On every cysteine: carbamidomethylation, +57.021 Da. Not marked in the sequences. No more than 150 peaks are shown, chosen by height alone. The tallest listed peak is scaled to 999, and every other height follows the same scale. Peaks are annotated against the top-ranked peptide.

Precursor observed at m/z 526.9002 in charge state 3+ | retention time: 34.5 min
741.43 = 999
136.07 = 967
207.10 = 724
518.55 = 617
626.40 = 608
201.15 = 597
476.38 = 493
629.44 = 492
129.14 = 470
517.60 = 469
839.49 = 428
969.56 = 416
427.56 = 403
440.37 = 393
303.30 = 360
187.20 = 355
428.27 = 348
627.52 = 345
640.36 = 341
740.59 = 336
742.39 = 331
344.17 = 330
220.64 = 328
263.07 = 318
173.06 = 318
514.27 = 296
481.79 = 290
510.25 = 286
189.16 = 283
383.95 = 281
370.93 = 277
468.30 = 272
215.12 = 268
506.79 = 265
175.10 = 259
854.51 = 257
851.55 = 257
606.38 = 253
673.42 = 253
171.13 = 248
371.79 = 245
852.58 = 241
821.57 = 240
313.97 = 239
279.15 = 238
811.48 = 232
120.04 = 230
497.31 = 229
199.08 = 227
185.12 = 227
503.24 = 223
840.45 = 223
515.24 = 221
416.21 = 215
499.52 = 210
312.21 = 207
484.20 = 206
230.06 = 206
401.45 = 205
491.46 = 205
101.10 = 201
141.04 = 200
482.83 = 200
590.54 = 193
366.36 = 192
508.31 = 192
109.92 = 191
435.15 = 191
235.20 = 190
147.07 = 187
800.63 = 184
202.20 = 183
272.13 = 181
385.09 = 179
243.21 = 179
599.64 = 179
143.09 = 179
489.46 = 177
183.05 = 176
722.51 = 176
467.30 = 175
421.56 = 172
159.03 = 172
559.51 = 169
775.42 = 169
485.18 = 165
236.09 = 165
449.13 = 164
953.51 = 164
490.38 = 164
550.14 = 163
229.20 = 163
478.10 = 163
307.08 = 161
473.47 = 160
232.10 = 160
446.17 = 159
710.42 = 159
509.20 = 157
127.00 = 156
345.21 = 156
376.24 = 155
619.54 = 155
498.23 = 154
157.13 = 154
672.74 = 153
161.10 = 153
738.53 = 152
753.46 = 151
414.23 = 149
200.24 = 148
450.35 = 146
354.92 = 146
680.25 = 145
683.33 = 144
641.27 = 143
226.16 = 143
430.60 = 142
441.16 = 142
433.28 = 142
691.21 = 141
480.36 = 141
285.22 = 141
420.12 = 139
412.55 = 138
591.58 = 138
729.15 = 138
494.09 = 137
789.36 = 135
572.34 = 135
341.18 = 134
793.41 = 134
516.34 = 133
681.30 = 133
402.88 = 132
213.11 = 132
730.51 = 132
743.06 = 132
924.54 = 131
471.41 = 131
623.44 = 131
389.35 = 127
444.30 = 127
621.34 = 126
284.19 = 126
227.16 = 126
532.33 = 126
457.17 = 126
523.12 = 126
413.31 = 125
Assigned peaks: 136.07 -> imm. Y | 235.20 -> b2 | 303.30 -> y3 | 427.56 -> y8^2 | 440.37 -> y4 | 497.31 -> b4 | 626.40 -> y6 | 741.43 -> y7 | 742.39 -> y7 M+1 | 854.51 -> y8 | 953.51 -> b8 | 969.56 -> y9
Potential peptides:
- AYM(+15.99)DIDIDGEHAGR: 0.99
Modified residues: oxidation on M3
Chemical formula: C65H99N19O25S
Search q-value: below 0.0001
Organism: Toxoplasma gondii

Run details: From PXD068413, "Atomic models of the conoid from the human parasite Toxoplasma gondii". Biological source: Toxoplasma gondii. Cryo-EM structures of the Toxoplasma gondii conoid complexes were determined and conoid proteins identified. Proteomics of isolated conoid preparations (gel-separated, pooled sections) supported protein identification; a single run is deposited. Protease: trypsin. Source instrument: Orbitrap Eclipse. The fragment scans are low resolution (about ±0.5 m/z).